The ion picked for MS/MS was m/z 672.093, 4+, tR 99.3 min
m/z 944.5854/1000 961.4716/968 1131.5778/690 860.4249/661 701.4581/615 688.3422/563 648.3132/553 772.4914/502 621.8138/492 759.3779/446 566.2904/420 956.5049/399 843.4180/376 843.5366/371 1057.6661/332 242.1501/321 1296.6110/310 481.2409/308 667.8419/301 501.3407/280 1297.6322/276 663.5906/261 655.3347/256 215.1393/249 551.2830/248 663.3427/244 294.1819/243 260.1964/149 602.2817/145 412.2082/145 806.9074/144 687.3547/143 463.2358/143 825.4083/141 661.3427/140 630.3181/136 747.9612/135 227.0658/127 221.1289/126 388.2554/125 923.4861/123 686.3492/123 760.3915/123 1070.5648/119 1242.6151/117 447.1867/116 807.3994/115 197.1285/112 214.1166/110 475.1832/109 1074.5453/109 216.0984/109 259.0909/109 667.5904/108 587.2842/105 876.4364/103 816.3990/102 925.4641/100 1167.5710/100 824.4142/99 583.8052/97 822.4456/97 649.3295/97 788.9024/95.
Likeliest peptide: QDTFIVHTIEEIQGLTTAHEQFK
ID confidence: 90%
Modified residues: none; Molecular formula: C120H185N31O39; Calculated monoisotopic mass: 2684.3446 Da; Share of listed intensity explained: 54%; Source protein: Alpha-actinin-1 (ACTN1, P12814); Location: 533-555; Precursor neutral mass: 2684.343 Da; Residues whose order the peaks leave open: Q1-V6, H7-I12, E20-Q21, F22-K23
Ion assignments: 294.1819 [y2]; 551.2830 [y4]; 688.3422 [y5]; 759.3779 [y6]; 860.4249 [y7]; 961.4716 [y8]; 481.2409 [y8++]; 1074.5453 [y9]; 1131.5778 [y10]; 566.2904 [y10++]; 630.3181 [y11++]; 661.3427 [y17+++]; 1242.6151 [y11-NH3]; 621.8138 [y11-NH3++]; 806.9074 [y14-H2O++]; 807.3994 [y14-NH3++]; 227.0658 [b2-NH3]; 475.1832 [b4-NH3]; 587.2842 [b5-H2O]; 686.3492 [b6-H2O]; 412.2082 [b7-H2O++]; 1167.5710 [b10-NH3]; 1296.6110 [b11-NH3]; 648.3132 [b11-H2O++]; 216.0984 [a2]; 667.5904 [precursor-H2O++++]; 667.8419 [precursor-NH3++++]; 197.1285 [int TI-H2O]; 215.1393 [int TI]; 242.1501 [int IQ]; 259.0909 [int EE]

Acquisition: The sample was taken from Homo sapiens. Experimental condition: material: lung tissue; clinical group: lung adenocarcinoma tumor; method: nanoLC-MS/MS, Q Exactive Plus, data-dependent, label-free. Dissociation method: HCD.